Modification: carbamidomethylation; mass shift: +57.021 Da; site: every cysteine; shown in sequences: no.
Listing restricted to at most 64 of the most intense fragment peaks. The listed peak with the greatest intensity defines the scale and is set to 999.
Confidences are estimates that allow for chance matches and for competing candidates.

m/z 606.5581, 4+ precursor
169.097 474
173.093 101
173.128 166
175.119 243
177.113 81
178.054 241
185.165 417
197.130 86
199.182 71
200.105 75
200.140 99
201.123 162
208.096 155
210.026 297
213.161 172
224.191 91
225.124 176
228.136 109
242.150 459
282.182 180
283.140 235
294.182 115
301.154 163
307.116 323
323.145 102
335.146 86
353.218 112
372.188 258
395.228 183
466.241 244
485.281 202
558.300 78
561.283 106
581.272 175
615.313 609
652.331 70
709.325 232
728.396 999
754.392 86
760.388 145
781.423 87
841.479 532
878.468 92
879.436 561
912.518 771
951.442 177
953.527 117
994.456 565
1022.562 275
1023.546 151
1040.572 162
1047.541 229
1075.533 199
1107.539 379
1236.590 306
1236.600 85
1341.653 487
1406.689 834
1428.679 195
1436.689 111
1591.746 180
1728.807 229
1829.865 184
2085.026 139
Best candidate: LQPAIATHYSPHLDGLQDYQR (0.99)
Modifications: none | Molecular formula: C108H163N31O33 | Theoretical neutral mass: 2422.2030 Da | Explained intensity: 31% | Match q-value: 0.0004 | Taxon: Saccharomyces cerevisiae | Precursor neutral mass: 2422.203 Da
Ion assignments: 175.119 y1 +R; 466.241 y3 +YQ; 581.272 y4 +D; 709.325 y5 +Q; 879.436 y7 +GL; 994.456 y8 +D; 1107.539 y9 +L; 1341.653 y11 +PH; 1428.679 y12 +S; 1591.746 y13 +Y; 1728.807 y14 +H; 1829.865 y15 +T; 2085.026 y18 +AIA; 242.150 b2 +LQ; 225.124 b2-NH3; 282.182 internal PAI; 353.218 internal PAIA

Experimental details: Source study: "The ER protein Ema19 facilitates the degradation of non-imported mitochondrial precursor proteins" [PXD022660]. Species in the dataset: Chlamydomonas reinhardtii and Saccharomyces cerevisiae. Sample details: material: cell lysate; medium: full medium with 2% glucose; extract: GFP-Trap co-immunoprecipitation, on-bead tryptic digest. Proteolytic enzyme: trypsin. The data come from Q Exactive HF. The peak lists were processed by MaxQuant, which moves fragments of known charge to their 1+ m/z.